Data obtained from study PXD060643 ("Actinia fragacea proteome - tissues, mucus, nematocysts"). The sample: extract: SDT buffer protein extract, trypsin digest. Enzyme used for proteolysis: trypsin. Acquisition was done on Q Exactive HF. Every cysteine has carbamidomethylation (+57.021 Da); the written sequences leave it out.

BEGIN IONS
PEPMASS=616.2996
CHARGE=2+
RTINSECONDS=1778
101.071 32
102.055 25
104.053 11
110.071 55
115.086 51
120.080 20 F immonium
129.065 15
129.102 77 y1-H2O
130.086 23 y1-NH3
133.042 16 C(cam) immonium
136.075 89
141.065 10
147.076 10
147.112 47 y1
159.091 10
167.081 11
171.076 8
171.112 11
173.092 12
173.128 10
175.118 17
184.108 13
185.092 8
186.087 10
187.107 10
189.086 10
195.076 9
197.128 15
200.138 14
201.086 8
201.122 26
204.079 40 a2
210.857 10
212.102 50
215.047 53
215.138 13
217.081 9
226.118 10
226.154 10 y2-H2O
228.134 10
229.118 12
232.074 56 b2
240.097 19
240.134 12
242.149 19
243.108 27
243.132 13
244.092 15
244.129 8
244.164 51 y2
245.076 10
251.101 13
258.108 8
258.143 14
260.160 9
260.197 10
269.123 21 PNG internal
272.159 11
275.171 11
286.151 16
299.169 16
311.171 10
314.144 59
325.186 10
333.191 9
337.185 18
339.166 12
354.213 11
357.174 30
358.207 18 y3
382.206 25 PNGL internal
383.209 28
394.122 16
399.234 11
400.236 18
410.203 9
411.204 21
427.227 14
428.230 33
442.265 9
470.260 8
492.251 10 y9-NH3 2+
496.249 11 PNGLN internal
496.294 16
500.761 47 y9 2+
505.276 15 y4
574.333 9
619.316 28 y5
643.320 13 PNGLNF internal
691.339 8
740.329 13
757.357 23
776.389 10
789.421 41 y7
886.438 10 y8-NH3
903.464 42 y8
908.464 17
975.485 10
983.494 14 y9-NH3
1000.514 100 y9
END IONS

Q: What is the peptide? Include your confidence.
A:
  ACPNGLNFNPK | 99%

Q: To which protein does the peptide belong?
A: chitinase (LOC116307000, A0A6P8J0J2, Actinia tenebrosa), residues 408 to 418.

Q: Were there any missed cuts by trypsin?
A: None present.